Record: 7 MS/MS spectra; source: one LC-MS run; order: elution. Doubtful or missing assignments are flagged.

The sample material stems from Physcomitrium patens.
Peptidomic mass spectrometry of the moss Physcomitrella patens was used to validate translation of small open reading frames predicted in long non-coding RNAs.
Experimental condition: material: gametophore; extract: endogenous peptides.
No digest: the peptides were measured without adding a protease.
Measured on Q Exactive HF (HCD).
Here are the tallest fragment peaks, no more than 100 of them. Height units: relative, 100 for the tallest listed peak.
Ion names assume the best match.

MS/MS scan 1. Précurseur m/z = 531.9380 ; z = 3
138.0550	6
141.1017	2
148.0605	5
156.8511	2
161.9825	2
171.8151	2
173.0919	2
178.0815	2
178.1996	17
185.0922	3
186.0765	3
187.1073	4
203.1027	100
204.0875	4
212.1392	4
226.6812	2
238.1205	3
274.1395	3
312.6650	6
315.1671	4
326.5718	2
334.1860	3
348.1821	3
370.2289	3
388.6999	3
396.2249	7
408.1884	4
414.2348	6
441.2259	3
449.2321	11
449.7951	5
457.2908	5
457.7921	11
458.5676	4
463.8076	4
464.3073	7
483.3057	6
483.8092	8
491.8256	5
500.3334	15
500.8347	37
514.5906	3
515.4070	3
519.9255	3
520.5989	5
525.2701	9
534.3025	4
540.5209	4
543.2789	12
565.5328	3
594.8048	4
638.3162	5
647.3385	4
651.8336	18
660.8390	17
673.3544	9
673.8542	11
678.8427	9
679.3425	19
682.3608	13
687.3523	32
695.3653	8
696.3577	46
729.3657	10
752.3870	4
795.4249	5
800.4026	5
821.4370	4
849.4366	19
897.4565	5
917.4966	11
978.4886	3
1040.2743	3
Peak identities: 203.10 y2 +PS, 274.14 y3 +A, 729.37 y7, 800.40 y8 +A, 897.46 y9 +P, 449.23 y9²⁺, 315.17 b3 +EGK, 414.23 b4 +V, 543.28 b5 +E, 660.84 b13²⁺, 696.36 b14²⁺ +A, 185.09 y2-H2O, 695.37 y14-H2O²⁺, 396.22 b4-H2O, 525.27 b5-H2O, 679.34 b7-H2O, 388.70 b8-H2O²⁺, 651.83 b13-H2O²⁺, 687.35 b14-H2O²⁺
Potential peptides: {"EGKVEPGPAGRQNAPS": "very strong"}

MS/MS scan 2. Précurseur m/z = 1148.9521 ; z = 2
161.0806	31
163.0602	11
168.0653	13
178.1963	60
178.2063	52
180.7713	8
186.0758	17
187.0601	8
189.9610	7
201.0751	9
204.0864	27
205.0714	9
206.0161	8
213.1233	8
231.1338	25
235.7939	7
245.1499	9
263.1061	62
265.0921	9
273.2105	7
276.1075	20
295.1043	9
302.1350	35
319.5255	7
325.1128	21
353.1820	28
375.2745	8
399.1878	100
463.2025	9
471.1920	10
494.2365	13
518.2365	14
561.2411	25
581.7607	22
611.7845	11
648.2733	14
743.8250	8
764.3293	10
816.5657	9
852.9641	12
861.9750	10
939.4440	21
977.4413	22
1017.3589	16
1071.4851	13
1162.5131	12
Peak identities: none made
Potential peptides: unidentified

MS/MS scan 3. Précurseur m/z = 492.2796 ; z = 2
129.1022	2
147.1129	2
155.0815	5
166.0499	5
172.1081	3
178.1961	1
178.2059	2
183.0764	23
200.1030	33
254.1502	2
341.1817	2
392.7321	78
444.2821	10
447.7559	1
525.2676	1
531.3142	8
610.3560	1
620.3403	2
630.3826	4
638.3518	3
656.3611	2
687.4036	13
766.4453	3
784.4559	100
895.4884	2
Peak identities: 147.11 y1 +K, 444.28 y4 +PSL, 531.31 y5 +S, 630.38 y6 +V, 687.40 y7 +G, 784.46 y8 +P, 392.73 y8²⁺, 200.10 b2 +AQ, 129.10 y1-H2O, 766.45 y8-H2O, 895.49 y9-NH3, 447.76 y9-H2O²⁺, 183.08 b2-NH3, 172.11 a2, 155.08 PG internal, 254.15 PGV internal, 341.18 PGVS internal, 525.27 PGVSPS internal
Potential peptides: {"AQPGVSPSLK": "very strong"}

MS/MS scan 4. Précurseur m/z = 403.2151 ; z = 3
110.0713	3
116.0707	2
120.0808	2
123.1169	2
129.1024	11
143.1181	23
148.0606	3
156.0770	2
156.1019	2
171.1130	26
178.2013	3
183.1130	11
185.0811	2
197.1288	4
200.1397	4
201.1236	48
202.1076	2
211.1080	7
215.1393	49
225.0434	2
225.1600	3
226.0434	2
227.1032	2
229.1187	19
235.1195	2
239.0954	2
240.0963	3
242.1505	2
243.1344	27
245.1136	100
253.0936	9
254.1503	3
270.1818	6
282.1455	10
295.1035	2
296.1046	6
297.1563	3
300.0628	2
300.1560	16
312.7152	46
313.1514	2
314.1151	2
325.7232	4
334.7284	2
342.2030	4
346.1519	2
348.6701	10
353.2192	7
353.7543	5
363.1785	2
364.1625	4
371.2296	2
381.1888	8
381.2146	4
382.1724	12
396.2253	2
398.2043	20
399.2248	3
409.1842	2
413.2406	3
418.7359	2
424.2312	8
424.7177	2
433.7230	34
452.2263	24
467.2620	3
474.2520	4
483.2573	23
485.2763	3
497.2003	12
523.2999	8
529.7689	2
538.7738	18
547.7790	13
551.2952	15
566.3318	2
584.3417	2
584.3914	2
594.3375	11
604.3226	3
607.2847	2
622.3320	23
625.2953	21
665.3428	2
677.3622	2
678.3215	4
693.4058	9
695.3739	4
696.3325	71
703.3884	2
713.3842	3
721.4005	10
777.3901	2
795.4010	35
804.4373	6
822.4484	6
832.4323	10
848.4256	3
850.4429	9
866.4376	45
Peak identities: 148.06 y1 +E, 245.11 y2 +P, 382.17 y3 +H, 497.20 y4 +D, 625.30 y5 +K, 313.15 y5²⁺, 696.33 y6 +A, 348.67 y6²⁺, 795.40 y7 +V, 398.20 y7²⁺, 866.44 y8 +A, 433.72 y8²⁺, 483.26 y9²⁺ +V, 547.78 y10²⁺ +E, 243.13 b2 +LE, 342.20 b3 +V, 413.24 b4 +A, 227.10 y2-H2O, 364.16 y3-H2O, 240.10 y4-H2O²⁺, 607.28 y5-H2O, 678.32 y6-H2O, 777.39 y7-H2O, 848.43 y8-H2O, 424.72 y8-H2O²⁺, 474.25 y9-H2O²⁺, 538.77 y10-H2O²⁺, 215.14 a2, 604.32 parent²⁺, 143.12 VA-CO internal, 171.11 VA internal, 200.14 AK internal, 201.12 EV-CO internal, 211.11 EV-H2O internal, 229.12 EV internal, 235.12 HP internal, 242.15 AVA internal, 253.09 DH internal, 270.18 VAV internal, 282.15 EVA-H2O internal, 300.16 EVA internal, 381.19 KDH internal, 399.22 EVAV internal, 452.23 AKDH internal, 110.07 immonium H
Potential peptides: {"LEVAVAKDHPE": "very strong"}

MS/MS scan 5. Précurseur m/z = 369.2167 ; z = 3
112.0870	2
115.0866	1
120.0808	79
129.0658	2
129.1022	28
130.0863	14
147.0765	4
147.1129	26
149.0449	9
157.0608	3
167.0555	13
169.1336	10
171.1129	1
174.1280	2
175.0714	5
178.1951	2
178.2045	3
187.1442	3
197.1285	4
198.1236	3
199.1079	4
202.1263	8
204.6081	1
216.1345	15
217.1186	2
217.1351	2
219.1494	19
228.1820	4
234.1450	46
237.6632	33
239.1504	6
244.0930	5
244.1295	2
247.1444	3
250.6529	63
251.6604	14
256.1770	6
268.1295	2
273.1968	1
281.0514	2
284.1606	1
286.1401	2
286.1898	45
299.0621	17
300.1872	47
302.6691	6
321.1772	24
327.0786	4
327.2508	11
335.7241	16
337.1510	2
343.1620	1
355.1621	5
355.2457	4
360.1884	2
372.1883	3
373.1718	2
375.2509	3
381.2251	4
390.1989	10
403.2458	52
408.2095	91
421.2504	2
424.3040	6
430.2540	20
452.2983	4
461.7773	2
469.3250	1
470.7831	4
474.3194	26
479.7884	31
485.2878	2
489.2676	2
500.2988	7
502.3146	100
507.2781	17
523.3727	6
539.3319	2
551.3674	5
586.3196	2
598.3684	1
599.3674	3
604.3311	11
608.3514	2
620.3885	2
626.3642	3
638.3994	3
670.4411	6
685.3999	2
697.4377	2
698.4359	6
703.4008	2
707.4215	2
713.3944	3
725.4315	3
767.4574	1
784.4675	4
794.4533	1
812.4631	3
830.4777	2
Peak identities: 147.11 y1 +K, 234.15 y2 +S, 321.18 y3 +S, 408.21 y4 +S, 204.61 y4²⁺, 507.28 y5 +V, 604.33 y6 +P, 302.67 y6²⁺, 703.40 y7 +V, 430.25 y8²⁺ +R, 479.79 y9²⁺ +V, 247.14 b2 +FV, 403.25 b3 +R, 202.13 b3²⁺, 502.31 b4 +V, 251.66 b4²⁺, 599.37 b5 +P, 300.19 b5²⁺, 698.44 b6 +V, 129.10 y1-H2O, 130.09 y1-NH3, 216.13 y2-H2O, 217.12 y2-NH3, 390.20 y4-H2O, 489.27 y5-H2O, 586.32 y6-H2O, 421.25 y8-H2O²⁺, 470.78 y9-H2O²⁺, 485.29 b4-NH3, 767.46 b7-H2O, 219.15 a2, 375.25 a3, 474.32 a4, 670.44 a6, 147.08 SS-CO internal, 157.06 SS-H2O internal, 169.13 VP-CO internal, 175.07 SS internal, 197.13 VP internal, 228.18 VR-CO internal, 256.18 VR internal, 284.16 PVS internal, 355.25 VRV internal, 452.30 VRVP internal, 112.09 immonium R-NH3, 120.08 immonium F
Potential peptides: {"FVRVPVSSSK": "very strong"}

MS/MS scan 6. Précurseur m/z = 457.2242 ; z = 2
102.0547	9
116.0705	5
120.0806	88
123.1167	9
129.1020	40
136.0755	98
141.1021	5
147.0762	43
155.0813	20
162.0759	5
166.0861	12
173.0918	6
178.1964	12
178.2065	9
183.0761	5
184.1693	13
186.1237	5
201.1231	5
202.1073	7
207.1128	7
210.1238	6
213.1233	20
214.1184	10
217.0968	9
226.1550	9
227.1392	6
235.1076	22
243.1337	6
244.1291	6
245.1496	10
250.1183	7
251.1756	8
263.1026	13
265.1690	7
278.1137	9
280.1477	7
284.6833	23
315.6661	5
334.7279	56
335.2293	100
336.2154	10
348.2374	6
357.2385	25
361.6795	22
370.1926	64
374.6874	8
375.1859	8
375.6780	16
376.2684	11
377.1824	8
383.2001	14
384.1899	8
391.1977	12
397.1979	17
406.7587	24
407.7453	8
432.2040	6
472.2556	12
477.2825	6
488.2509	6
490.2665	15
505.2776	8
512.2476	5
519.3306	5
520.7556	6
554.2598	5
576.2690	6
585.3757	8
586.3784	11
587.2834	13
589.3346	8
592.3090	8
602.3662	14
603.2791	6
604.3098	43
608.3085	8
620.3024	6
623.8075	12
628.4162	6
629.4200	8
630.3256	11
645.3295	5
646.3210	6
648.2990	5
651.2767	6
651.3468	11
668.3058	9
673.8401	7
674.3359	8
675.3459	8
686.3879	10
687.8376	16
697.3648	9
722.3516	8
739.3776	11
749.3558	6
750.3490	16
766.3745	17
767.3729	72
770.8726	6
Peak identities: 147.08 y2 +AG, 651.35 y6, 766.37 y7 +D, 263.10 b2 +FD, 391.20 b3 +K, 490.27 b4 +V, 604.31 b5 +N, 767.37 b6 +Y, 384.19 b6²⁺, 374.69 y7-H2O²⁺, 472.26 b4-H2O, 587.28 b5-NH3, 749.36 b6-H2O, 750.35 b6-NH3, 375.19 b6-H2O²⁺, 375.68 b6-NH3²⁺, 235.11 a2, 739.38 a6, 377.18 VNY internal, 505.28 KVNY internal, 120.08 immonium F, 136.08 immonium Y
Potential peptides: {"FDKVNYAG": "strong"}

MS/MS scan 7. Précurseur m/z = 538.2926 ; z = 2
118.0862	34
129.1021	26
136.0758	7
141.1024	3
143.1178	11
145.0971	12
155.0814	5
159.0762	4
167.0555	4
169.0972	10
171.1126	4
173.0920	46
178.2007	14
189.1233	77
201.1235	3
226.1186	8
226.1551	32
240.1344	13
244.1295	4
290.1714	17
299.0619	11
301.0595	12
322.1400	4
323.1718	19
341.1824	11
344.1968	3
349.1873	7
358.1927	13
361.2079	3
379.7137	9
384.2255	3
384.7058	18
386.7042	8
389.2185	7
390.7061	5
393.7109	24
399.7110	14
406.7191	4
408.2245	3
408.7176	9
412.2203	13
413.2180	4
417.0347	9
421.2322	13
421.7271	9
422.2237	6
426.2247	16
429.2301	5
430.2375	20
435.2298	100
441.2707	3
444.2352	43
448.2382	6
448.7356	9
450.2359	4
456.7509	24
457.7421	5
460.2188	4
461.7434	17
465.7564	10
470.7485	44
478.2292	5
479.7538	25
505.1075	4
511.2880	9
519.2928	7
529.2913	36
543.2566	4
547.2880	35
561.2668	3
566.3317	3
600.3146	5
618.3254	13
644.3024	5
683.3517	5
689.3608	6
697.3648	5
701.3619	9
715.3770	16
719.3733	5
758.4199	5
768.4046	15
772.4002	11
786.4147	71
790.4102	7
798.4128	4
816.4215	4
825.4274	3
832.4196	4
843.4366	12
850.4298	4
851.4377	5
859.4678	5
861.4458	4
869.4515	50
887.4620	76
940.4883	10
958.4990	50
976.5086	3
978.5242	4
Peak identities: 118.09 y1 +V, 189.12 y2 +A, 290.17 y3 +T, 361.21 y4 +A, 850.43 y9, 978.52 y10 +K, 226.16 b2 +PK, 389.22 b3 +Y, 547.29 b5 +GT, 715.38 b7 +PA, 358.19 b7²⁺, 786.41 b8 +A, 393.71 b8²⁺, 887.46 b9 +T, 444.24 b9²⁺, 958.50 b10 +A, 479.75 b10²⁺, 171.11 y2-H2O, 511.29 y6-H2O, 832.42 y9-H2O, 697.36 b7-H2O, 349.19 b7-H2O²⁺, 768.40 b8-H2O, 384.71 b8-H2O²⁺, 869.45 b9-H2O, 435.23 b9-H2O²⁺, 940.49 b10-H2O, 470.75 b10-H2O²⁺, 519.29 a5, 758.42 a8, 859.47 a9, 141.10 PA-CO internal, 145.10 AT-CO internal, 155.08 AT-H2O internal, 159.08 GT internal, 169.10 PA internal, 173.09 AT internal, 226.12 AAT-H2O internal, 240.13 PAA internal, 244.13 AAT internal, 322.14 YGT internal, 341.18 TPAA internal, 412.22 PAATA internal, 450.24 KYGT internal, 136.08 immonium Y
Potential peptides: {"PKYGTPAATAV": "very strong"}